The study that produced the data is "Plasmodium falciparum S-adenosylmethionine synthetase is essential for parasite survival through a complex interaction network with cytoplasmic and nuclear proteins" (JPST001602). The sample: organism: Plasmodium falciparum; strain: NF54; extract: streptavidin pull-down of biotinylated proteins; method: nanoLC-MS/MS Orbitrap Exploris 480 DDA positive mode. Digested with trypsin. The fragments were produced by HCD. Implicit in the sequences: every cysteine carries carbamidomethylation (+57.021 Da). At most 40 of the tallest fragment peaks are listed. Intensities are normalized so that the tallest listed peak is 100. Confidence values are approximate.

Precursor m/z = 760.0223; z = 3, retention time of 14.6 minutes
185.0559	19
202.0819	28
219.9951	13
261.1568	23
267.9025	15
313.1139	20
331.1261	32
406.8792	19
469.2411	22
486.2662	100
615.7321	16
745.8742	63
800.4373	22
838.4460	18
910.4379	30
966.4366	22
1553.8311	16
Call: NSEQSGANPENVHNTNVPQNK
ID confidence: very likely, 90%
Elemental formula: C91H144N32O37; Precursor mass error: +3.5 ppm; Backbone bonds with an ion: 7 of 20; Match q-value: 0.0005; Precursor neutral mass: 2277.045 Da; Residues whose order the peaks leave open: N1-S2, S5-N8, P9-N14, T15-V17, P18-Q19, N20-K21
Peak identities:
  185.0559 b2-NH3+
  202.0819 b2+
  261.1568 y2+
  313.1139 b3-H2O+
  331.1261 b3+
  469.2411 y4-NH3+
  486.2662 y4+
  745.8742 y13++
  800.4373 y7+
  910.4379 y17++